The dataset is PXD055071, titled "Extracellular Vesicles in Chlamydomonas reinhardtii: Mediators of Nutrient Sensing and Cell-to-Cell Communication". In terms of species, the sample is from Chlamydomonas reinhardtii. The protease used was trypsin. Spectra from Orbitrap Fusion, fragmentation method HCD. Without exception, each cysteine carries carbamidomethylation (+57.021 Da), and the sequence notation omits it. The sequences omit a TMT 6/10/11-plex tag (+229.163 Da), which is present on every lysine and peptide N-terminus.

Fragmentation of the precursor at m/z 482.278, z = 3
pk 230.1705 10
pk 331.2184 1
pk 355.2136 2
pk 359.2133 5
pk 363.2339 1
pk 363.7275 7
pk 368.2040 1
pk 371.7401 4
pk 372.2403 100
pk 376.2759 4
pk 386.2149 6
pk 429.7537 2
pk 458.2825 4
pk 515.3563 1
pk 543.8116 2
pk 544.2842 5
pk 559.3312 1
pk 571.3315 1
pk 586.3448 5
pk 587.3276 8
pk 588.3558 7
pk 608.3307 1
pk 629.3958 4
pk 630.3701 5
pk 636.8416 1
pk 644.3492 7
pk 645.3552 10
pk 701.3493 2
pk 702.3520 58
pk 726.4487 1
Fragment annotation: y1 376.2759, y4²⁺ 372.2403, y5²⁺ 429.7537, y7²⁺ 543.8116, b1 359.2133, b2 458.2825, b3 587.3276, b4 702.3520, y2-NH3 515.3563, y3-NH3 629.3958, y4-NH3 726.4487, y4-NH3²⁺ 363.7275, a1 331.2184, a3 559.3312, int. PNR 368.2040, whole tag 230.1705
Possible sequences:
- EVEDPNRK, almost certain, 98%
Formula: C56[13C]8H107N15[15N]2O20
Intensity explained: 79%
Bonds covered: 5 of 7
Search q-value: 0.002
Protein's organism: Chlamydomonas reinhardtii
Neutral mass: 1443.812 Da
Order not shown by the fragments: P5-R7